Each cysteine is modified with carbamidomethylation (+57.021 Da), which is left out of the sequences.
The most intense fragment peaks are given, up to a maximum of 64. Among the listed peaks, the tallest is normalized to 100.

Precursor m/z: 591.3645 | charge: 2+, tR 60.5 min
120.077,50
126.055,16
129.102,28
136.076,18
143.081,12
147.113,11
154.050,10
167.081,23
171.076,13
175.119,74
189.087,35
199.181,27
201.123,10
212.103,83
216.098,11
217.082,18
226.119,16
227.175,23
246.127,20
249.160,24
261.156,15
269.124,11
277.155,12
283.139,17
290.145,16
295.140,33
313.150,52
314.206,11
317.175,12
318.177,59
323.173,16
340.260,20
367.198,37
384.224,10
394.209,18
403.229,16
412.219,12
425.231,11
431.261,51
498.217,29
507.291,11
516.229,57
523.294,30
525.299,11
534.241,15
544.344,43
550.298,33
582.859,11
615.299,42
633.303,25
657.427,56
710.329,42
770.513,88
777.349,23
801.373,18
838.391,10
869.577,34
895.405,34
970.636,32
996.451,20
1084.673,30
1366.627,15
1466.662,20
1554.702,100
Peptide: PNTVIILIGNK (99%)
Share of listed intensity explained: 40% | Bonds covered: 10 of 10 | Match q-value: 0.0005 | Stretches of unproven order: none
Peak annotations: y_1-H2O (129.10), y_1 (147.11), b_2 (212.10), y_2 (261.16), b_3-H2O (295.14), b_3 (313.15), int TVI (314.21), y_3 (318.18), int IIL (340.26), a_4 (384.22), b_4-H2O (394.21), b_4 (412.22), y_4 (431.26), b_5-H2O (507.29), b_5 (525.30), y_5 (544.34), p-NH3^2 (582.86), y_6 (657.43), y_7 (770.51), y_8 (869.58), y_9 (970.64), y_10 (1084.67)

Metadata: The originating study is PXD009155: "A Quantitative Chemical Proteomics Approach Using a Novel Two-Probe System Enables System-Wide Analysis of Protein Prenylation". The study covers Homo sapiens and Mus musculus. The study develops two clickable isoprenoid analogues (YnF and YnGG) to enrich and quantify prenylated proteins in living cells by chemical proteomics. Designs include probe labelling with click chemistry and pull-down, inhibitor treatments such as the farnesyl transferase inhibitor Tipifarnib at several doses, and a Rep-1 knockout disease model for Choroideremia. Digestion was done with trypsin. Spectra were acquired on Q Exactive.